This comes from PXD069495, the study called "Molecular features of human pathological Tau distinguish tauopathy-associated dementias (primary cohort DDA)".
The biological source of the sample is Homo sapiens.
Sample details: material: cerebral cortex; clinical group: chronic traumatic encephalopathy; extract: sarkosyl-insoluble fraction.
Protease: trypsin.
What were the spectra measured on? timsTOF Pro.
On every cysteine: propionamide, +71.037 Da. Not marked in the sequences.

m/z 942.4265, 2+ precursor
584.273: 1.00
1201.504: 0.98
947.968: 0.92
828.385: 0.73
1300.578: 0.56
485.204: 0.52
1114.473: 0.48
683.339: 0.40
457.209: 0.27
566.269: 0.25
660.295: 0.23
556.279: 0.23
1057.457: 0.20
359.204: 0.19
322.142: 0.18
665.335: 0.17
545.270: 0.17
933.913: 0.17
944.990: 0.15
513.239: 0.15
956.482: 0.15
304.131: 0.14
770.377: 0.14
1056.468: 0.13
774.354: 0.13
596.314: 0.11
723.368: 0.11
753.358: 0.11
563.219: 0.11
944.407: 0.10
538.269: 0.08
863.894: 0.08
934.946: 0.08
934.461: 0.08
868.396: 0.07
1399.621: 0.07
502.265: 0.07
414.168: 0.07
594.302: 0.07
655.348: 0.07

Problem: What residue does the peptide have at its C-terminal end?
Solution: It is arginine (R).

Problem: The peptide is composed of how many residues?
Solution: Residue count: 18.

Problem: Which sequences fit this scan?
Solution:
1. ASYYVVSGNDPAN[+0.9840]GEPSR (secure, 99%)

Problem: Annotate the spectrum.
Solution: 304.131 b3-18, 322.142 b3, 359.204 y3, 414.168 internal SYY, 457.209 a4, 485.204 b4, 513.239 internal SYYV, 545.270 y5, 556.279 a5, 566.269 b5-18, 584.273 b5, 655.348 a6, 660.295 y6, 665.335 b6-18, 683.339 b6, 770.377 b7, 828.385 y8, 933.913 parent-17^2+, 1056.468 b10, 1057.457 y10, 1114.473 y11, 1201.504 y12, 1300.578 y13

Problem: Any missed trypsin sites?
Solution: Zero missed sites.

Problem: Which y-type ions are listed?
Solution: y3, y5, y6, y8, y10, y11, y12 and y13.

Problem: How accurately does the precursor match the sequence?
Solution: Calculated m/z 942.4239 implies an error of +2.7 ppm.

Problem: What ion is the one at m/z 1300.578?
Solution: mz=1300.578; ion=y13; description=the last 13 residues (VSGNDPANGEPSR), charge 1+